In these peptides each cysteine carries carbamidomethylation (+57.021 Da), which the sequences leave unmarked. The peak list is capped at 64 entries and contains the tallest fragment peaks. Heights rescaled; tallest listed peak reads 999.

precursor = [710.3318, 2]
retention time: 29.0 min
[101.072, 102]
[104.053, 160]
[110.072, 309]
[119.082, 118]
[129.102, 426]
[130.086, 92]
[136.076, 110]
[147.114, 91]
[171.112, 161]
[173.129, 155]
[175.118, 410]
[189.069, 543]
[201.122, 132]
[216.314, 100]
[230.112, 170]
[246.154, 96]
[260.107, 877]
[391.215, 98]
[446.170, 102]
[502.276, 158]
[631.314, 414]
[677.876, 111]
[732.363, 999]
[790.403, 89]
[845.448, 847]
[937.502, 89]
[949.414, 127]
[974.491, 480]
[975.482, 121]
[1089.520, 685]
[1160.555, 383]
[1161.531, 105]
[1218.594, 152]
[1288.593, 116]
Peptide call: MGAADELTEQQAR
Conf.: 0.99
Calculated mass: 1418.6460 Da; Precursor mass error: +2.2 ppm; Explained intensity: 70%; Backbone bonds with an ion: 11 of 12; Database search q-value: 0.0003; Observed mass: 1418.649 Da
Marked peaks:
immonium Q	101.072
immonium M	104.053
y1	175.118
b2	189.069
y2	246.154
b3	260.107
b5	446.170
y4	502.276
y5	631.314
y6	732.363
y7	845.448
y8	974.491
y9	1089.520
y10	1160.555
y12	1288.593

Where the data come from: Proteolytic enzyme: trypsin. Data acquired on Q Exactive HF.